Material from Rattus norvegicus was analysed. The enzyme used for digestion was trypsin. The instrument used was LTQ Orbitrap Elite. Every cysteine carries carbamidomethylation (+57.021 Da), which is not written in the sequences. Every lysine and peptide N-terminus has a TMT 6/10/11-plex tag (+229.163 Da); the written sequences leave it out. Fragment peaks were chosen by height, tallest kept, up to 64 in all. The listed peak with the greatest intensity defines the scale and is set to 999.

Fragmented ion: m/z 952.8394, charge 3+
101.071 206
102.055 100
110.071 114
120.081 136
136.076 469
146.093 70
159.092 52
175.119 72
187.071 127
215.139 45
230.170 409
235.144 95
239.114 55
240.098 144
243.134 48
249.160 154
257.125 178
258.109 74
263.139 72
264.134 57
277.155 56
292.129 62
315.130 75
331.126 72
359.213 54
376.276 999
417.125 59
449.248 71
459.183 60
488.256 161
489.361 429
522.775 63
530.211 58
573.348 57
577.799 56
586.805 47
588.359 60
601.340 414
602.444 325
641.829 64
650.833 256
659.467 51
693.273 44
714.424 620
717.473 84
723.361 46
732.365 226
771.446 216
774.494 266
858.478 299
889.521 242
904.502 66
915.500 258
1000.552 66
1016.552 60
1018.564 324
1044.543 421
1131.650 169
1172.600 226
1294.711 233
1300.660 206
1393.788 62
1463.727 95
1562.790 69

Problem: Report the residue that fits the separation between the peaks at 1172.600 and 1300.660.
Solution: The match is glutamine (Q): gap 128.060, residue mass 128.059.

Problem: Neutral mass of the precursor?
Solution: Multiplying (m/z − 1.00728) by 3 gives a neutral mass of 2855.496 Da.

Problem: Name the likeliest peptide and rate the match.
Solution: {"EEIIGSGEQQYVYIEDGDLIK": "confident"}

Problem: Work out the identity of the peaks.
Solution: 101.07 Imm-Q, 102.06 Imm-E, 136.08 Imm-Y, 187.07 GE internal, 215.14 EI-CO internal, 230.17 cleaved tag, 235.14 YV-CO internal, 240.10 EQ-H2O internal, 243.13 EI internal, 249.16 YI-CO internal, 257.13 QQ internal, 258.11 EQ internal, 263.14 YV internal, 264.13 QY-CO internal, 277.16 YI internal, 292.13 QY internal, 315.13 GEQ internal, 331.13 GSGE internal, 359.21 b1, 376.28 y1, 417.13 EDGD internal, 488.26 b2, 489.36 y2, 573.35 a3, 601.34 b3, 602.44 y3, 714.42 b4, 717.47 y4, 771.45 b5, 774.49 y5, 858.48 b6, 889.52 y6, 915.50 b7, 1000.55 y7-H2O, 1016.55 a8, 1018.56 y7, 1044.54 b8, 1131.65 y8, 1172.60 b9, 1294.71 y9, 1300.66 b10, 1393.79 y10, 1463.73 b11, 1562.79 b12

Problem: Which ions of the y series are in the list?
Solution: y1, y2, y3, y4, y5, y6, y7, y8, y9 and y10.